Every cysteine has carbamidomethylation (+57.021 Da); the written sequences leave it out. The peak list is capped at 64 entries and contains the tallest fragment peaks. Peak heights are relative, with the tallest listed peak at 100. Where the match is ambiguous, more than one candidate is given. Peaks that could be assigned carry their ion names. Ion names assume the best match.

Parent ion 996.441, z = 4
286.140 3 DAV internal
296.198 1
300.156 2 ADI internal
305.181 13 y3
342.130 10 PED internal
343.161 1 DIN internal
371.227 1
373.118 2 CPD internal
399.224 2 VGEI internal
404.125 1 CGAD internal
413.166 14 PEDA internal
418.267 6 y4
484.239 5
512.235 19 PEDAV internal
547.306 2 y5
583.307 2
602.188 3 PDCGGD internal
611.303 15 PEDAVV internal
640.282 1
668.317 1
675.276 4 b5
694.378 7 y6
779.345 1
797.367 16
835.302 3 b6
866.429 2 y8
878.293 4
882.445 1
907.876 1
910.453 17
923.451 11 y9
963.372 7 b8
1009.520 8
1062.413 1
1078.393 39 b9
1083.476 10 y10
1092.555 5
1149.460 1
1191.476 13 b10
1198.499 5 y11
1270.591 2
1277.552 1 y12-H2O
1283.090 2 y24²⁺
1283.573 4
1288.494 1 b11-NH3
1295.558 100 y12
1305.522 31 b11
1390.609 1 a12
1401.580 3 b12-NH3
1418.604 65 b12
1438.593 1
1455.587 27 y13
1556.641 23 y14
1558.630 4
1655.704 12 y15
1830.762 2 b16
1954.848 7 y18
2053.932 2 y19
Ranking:
#1 KECQECGADINIPEDAVVGEIVTCPDCGGDFEIASK 0.99
Modified residues: only the fixed ones
Intensity explained: 86%
From protein: Putative lysine biosynthesis protein LysW (NVIE_016510, A0A060HH68)
Location: 3-38
Organism: Nitrososphaera viennensis

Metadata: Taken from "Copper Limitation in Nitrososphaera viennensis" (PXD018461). In terms of species, the sample is from Nitrososphaera viennensis EN76. Cleavage enzyme: trypsin. Tandem mass spectra were obtained on Q Exactive Plus. Where isotope peaks gave a fragment's charge, it was converted to its singly charged m/z.